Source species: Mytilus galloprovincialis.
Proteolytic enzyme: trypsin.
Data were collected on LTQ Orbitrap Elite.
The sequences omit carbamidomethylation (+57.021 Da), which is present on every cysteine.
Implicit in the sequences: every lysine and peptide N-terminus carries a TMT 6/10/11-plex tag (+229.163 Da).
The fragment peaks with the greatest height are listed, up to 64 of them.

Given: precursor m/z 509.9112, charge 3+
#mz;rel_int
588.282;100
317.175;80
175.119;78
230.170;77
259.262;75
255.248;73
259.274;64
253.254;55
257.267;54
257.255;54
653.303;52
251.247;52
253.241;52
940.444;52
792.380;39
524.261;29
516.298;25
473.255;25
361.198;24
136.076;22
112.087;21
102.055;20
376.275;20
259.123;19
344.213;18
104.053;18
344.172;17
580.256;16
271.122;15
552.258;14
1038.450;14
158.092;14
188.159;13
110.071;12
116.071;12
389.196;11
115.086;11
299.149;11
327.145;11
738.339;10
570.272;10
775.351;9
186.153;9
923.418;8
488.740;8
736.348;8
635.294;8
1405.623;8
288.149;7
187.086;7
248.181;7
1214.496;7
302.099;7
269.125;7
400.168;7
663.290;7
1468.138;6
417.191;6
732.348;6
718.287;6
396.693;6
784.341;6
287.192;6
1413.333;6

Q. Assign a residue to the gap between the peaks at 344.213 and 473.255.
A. Taking the difference yields 129.042, in agreement with glutamate (E), residue mass 129.043.

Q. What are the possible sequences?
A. GGEDMREYWR - 99%

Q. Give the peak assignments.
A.
b4: 588.282
y1: 175.119
intact tag: 230.170
y4: 653.303
y6: 940.444
y5-NH3: 792.380
y3: 524.261
b3: 473.255
y2: 361.198
immonium Y: 136.076
immonium R-NH3: 112.087
immonium E: 102.055
b2: 344.213
immonium M: 104.053
y2-NH3: 344.172
internal MREY: 580.256
y7-NH3: 1038.450
y1-NH3: 158.092
b4-H2O: 570.272
y6-NH3: 923.418
y4-H2O: 635.294
internal GED: 302.099
internal MRE: 417.191
y5-NH3 2+: 396.693
b1: 287.192

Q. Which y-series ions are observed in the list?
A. y1, y2, y3, y4 and y6.